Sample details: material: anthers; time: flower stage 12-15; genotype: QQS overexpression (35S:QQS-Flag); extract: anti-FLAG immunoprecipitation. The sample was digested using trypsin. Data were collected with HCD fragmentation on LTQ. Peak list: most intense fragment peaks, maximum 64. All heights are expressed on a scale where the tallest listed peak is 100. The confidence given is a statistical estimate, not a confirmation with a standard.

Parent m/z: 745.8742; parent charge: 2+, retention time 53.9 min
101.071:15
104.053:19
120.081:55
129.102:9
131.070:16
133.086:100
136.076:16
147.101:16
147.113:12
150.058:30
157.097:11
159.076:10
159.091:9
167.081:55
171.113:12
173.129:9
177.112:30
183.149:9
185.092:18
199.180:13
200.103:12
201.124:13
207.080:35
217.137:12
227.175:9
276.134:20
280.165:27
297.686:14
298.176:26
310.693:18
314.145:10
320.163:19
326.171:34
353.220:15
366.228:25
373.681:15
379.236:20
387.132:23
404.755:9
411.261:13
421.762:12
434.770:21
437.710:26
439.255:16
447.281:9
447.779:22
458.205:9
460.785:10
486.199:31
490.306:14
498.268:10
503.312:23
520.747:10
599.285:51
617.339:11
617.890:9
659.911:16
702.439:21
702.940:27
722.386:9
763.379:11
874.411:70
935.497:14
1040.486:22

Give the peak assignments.
150.058	y1 +M
207.080	y2 +G
320.163	y3 +I
387.132	b3 +C[+57.0215]PE
486.199	b4 +V
599.285	b5 +L
874.411	b7 +FQ
1040.486	b9-H2O
458.205	a4
280.165	int PSL-H2O
298.176	int PSL
326.171	int PEV
411.261	int PSLI
439.255	int PEVL
101.071	immonium Q
104.053	immonium M
120.081	immonium F

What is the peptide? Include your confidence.
C[+57.0215]PEVLFQPSLIGM
Certainty: very strong

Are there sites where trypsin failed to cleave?
Zero.

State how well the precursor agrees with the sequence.
Against the calculated m/z of 745.8727, the error is +2.0 ppm.

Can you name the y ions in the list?
y1, y2 and y3.